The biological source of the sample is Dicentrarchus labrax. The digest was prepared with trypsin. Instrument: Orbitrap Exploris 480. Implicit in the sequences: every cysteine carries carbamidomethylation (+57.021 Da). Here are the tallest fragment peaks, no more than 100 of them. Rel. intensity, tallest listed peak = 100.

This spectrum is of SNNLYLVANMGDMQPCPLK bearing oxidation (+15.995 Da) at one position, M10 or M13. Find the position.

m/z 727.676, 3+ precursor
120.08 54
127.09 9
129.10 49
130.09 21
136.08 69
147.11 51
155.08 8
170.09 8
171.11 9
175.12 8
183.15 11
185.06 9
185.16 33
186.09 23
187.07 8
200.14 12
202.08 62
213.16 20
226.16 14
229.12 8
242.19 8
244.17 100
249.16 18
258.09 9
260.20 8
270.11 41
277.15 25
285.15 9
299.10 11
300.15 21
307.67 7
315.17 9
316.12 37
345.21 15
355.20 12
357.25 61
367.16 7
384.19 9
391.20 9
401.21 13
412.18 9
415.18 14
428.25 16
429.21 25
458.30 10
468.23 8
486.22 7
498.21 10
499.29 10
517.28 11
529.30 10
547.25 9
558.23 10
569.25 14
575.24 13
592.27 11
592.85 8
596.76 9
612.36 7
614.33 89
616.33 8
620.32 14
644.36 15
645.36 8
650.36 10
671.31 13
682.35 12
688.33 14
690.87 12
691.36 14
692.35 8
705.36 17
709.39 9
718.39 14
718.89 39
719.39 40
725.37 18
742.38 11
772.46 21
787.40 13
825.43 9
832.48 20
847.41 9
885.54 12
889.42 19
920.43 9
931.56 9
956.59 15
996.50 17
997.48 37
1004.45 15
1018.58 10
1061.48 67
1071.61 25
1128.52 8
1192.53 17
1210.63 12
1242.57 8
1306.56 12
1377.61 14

The signal assigned to y7 at 889.42, y8 at 1004.45 and y9 at 1061.48 is compatible with M13 and not with M10. The residue carrying it is M13: SNNLYLVANMGDM[+15.9949]QPCPLK.

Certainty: 0.99
Fragment matches: y5 = 614.33 | imm. Y = 136.08 | y9 = 1061.48 | b2 = 202.08 | y3 = 357.25 | y1 = 147.11 | y1-H2O = 129.10 | y9-CH4SO = 997.48 | b3 = 316.12 | b4 = 429.21 | y1-NH3 = 130.09 | y7 = 889.42 | y6-NH3 = 725.37 | y10 = 1192.53 | b6 = 705.36 | y8 = 1004.45 | b6-NH3 = 688.33 | y12 = 1377.61 | b5-NH3 = 575.24 | a4 = 401.21 | b7-NH3 = 787.40 | y11 = 1306.56 | b5 = 592.27 | y4 = 517.28 | b3-NH3 = 299.10 | y7-CH4SO = 825.43 | b2-NH3 = 185.06 | VAN internal = 285.15 | y10^2 = 596.76 | b4-NH3 = 412.18 | NLY internal = 391.20 | y10-CH4SO = 1128.52 | PCPL internal = 468.23 | y11-CH4SO = 1242.57 | y2 = 260.20 | y2-H2O = 242.19 | y5^2 = 307.67
Probable co-eluting peptide: EGSYSVIVSIGESK [z=2] - b2 = 187.07 | y6 = 620.32 | y7 = 719.39 | y8 = 832.48 | y10 = 1018.58